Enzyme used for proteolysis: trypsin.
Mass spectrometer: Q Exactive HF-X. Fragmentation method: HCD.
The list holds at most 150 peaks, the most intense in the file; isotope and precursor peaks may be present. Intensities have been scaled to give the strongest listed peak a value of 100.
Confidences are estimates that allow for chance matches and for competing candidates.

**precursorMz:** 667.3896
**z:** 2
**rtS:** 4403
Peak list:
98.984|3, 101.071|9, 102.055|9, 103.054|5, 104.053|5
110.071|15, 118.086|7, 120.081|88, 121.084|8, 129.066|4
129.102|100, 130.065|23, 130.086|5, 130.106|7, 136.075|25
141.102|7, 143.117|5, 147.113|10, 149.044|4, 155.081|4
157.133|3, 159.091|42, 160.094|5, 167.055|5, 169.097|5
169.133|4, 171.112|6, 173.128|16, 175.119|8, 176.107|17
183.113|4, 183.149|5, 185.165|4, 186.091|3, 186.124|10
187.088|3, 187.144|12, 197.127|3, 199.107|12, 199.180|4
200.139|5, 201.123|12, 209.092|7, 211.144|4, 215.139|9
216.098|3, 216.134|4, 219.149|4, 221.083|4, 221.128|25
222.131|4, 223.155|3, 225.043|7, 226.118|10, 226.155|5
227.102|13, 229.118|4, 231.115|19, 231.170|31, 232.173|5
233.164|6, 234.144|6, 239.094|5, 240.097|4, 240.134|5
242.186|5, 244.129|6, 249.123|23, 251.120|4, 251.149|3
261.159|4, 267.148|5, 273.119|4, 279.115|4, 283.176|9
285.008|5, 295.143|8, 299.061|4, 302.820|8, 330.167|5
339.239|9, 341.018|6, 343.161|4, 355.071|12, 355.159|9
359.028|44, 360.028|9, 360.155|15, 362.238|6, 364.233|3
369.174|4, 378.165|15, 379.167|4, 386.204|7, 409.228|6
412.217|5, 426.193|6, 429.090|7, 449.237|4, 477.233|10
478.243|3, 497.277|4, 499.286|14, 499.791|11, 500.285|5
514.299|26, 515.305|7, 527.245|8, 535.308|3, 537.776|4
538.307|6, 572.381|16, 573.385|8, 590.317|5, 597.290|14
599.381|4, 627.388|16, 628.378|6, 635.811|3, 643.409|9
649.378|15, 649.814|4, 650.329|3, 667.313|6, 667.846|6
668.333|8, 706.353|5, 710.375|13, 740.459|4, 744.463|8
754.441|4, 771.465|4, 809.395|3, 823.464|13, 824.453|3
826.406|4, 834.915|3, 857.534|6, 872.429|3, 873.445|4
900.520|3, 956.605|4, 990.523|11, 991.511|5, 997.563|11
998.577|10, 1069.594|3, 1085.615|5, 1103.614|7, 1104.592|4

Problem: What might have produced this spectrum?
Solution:
1) FTEVLKTNGLLV (0.99)

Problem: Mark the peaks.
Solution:
102.055	imm E
118.086	y1
120.081	imm F
121.084	imm F isotope
221.128	a2
222.131	a2 isotope
231.115	b2-H2O
231.170	y2
232.173	y2 isotope
249.123	b2
273.119	int. TNG
330.167	int. TEV
360.155	b3-H2O
378.165	b3
379.167	b3 isotope
386.204	int. TNGL
449.237	a4
477.233	b4
590.317	b5
744.463	y7
956.605	y9
990.523	b9
1103.614	b10

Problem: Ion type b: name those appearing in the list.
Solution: b2, b3, b4, b5, b9 and b10.

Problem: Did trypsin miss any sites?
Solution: 1 missed, following K6.

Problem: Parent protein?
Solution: Large ribosomal subunit protein uL13 (Rpl13a, P19253), residues 192 to 203 (other genes whose proteins hold it: 1).